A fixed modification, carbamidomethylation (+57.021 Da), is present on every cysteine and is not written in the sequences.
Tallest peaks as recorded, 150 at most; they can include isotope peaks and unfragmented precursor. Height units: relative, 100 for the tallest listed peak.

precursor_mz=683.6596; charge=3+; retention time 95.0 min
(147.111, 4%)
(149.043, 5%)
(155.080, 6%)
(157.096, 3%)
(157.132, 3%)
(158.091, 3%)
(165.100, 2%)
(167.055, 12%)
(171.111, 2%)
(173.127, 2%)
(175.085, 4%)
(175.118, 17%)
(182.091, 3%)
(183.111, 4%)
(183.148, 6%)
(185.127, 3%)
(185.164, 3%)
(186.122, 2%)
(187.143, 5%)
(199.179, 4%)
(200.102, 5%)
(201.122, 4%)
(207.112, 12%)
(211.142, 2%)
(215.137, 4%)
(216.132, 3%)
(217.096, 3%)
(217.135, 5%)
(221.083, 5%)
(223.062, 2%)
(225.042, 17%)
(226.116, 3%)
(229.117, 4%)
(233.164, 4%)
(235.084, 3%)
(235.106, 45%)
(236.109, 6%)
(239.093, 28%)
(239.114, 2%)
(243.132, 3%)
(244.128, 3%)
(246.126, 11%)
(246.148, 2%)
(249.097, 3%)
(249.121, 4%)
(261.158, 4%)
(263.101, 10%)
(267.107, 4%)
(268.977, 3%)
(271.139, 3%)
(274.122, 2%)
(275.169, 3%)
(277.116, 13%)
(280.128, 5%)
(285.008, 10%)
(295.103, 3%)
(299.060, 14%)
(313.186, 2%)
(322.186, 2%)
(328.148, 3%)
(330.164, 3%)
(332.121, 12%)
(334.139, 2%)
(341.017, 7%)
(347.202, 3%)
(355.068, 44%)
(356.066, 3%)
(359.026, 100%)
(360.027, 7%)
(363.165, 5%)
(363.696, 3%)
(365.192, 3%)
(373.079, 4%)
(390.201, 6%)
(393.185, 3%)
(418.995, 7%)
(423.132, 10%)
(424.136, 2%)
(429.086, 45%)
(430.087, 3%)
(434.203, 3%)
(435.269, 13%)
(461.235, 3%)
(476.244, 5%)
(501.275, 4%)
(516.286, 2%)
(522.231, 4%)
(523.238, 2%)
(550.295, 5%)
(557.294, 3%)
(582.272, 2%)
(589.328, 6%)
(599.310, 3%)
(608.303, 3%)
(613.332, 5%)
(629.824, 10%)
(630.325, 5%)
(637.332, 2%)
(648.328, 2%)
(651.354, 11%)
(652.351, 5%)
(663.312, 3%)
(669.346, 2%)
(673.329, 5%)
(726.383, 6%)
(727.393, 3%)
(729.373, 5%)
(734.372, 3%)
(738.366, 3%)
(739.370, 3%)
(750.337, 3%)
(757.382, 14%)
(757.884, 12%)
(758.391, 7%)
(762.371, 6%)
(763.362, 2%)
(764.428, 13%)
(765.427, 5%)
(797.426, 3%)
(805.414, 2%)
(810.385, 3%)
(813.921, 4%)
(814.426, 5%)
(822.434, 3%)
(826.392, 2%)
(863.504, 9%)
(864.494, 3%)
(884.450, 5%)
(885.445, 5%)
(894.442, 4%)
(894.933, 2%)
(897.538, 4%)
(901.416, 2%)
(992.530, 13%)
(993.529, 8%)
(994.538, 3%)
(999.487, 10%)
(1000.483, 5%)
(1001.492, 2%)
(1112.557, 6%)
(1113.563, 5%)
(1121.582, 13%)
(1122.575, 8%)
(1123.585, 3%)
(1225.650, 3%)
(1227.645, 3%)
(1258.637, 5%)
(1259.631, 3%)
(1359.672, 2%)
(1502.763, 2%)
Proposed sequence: DFCLGPTHEEVITDLFR
Confidence: firm, 99%
PTMs: only the fixed ones
Molecular formula: C91H137N23O29S
Monoisotopic mass: 2047.9673 Da
Share of listed intensity explained: 26%
Bonds covered: 13 of 16
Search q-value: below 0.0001
Source protein: Proline--tRNA ligase (proS, A0A0K2GAC6)
Residues: 103-119
Order not fixed by the main ion series: D1-F2, G5-P6, I12-T13
Peak annotations: 158.091 y1-NH3, 175.118 y1, 235.106 a2, 236.109 a2 M+1, 263.101 b2, 322.186 y2, 330.164 int ITD, 393.185 int GPTH, 423.132 b3, 424.136 b3 M+1, 435.269 y3, 550.295 y4, 629.824 y10²⁺, 630.325 y10²⁺ M+1, 750.337 b13²⁺, 757.382 y13²⁺, 757.884 y13²⁺ M+1, 758.391 y13²⁺ M+2, 764.428 y6, 765.427 y6 M+1, 805.414 y14-NH3²⁺, 813.921 y14²⁺, 814.426 y14²⁺ M+1, 863.504 y7, 992.530 y8, 993.529 y8 M+1, 994.538 y8 M+2, 1121.582 y9, 1258.637 y10, 1259.631 y10 M+1, 1359.672 y11
Likely interfering peptide: YAQALFELLDSAHIEATR, 3+, precursor 683.35. Ions: 347.202 y3, 363.165 b3, 434.203 b4, 476.244 y4, 589.328 y5, 726.383 y6, 797.426 y7, 884.450 y8, 999.487 y9, 1112.557 y10, 1225.650 y11

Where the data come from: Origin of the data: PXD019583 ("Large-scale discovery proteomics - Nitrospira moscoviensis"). Sample from Nitrospira moscoviensis. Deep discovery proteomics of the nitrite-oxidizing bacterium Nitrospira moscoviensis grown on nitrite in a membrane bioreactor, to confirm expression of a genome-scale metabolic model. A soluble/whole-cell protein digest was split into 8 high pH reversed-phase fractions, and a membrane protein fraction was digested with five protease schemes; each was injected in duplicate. The sample: run type: fraction series; strain: M-1; genome: NZ_CP011801.1; material: cells; medium: NOB mineral salts medium with nitrite; setting: membrane bioreactor, steady state; extract: soluble protein fraction, high pH reversed-phase fractionated; fraction: high pH fraction 6. The protein sample was treated with trypsin for digestion. The data come from Q Exactive.